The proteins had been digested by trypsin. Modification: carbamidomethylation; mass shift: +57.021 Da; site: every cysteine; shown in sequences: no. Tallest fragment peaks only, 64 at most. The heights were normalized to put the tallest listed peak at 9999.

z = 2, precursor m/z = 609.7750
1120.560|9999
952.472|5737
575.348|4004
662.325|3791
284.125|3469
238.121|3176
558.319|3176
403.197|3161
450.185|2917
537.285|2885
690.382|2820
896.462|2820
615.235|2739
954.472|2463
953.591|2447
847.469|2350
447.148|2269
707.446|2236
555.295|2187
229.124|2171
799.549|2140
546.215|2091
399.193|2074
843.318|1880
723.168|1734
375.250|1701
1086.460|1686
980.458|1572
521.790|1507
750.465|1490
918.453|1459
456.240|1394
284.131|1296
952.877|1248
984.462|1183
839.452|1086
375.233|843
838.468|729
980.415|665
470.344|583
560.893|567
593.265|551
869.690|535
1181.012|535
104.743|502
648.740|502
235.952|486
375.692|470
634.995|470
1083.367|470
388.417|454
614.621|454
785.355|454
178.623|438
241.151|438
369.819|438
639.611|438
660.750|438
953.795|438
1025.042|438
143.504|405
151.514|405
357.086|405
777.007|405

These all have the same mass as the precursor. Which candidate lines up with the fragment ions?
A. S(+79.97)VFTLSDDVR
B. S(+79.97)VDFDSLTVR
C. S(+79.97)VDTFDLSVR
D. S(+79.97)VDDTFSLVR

Selected: B, S(+79.97)VDFDSLTVR. The b and y ion matches total 1 for A, 4 for B, 1 for C and 1 for D.

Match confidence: very high
Annotated peaks: 375.233 -> y3 | 575.348 -> y5 | 690.382 -> y6 | 952.472 -> y8 | 558.319 -> y5-NH3 | 284.125 -> b3-H3PO4 | 546.215 -> b5-H3PO4